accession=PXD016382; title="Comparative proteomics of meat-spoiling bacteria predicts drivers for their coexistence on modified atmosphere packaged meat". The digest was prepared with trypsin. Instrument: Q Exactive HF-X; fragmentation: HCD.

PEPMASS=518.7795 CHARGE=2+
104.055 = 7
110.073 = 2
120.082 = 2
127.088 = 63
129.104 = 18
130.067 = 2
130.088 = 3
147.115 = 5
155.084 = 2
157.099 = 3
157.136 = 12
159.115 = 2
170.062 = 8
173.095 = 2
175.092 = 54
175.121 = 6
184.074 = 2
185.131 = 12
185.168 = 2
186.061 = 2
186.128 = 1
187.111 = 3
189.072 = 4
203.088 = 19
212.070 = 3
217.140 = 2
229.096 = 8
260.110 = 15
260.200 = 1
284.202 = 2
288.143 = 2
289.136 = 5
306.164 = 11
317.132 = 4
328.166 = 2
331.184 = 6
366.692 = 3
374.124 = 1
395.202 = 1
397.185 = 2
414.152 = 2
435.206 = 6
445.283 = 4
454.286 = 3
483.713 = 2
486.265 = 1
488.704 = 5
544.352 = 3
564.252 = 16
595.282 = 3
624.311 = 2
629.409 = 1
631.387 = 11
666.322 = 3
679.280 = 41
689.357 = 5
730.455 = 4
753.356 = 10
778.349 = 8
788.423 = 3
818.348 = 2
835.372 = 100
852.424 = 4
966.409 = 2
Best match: ALVSAAEM[Oxidation]TK
Posterior probability: 99%
Modified residues: oxidation on M8; Elemental formula: C43H77N11O16S; Calculated monoisotopic mass: 1035.5270 Da; Precursor error: +16.8 ppm; Intensity explained: 16%; Bond coverage: 6 of 9; Neutral mass: 1035.544 Da
Peak labels: 104.055: imm M, 129.104: y1-18, 130.088: y1-17, 147.115: y1, 157.136: a2, 185.131: b2, 284.202: b3, 395.202: y3, 595.282: y5, 666.322: y6, 689.357: y7-64, 753.356: y7, 788.423: y8-64, 852.424: y8
Probable second peptide in the scan: AMGVDEEMR (2+), giving 175.121: y1, 203.088: b2, 260.110: b3, 306.164: y2, 435.206: y3, 564.252: y4, 679.280: y5, 778.349: y6, 835.372: y7, 966.409: y8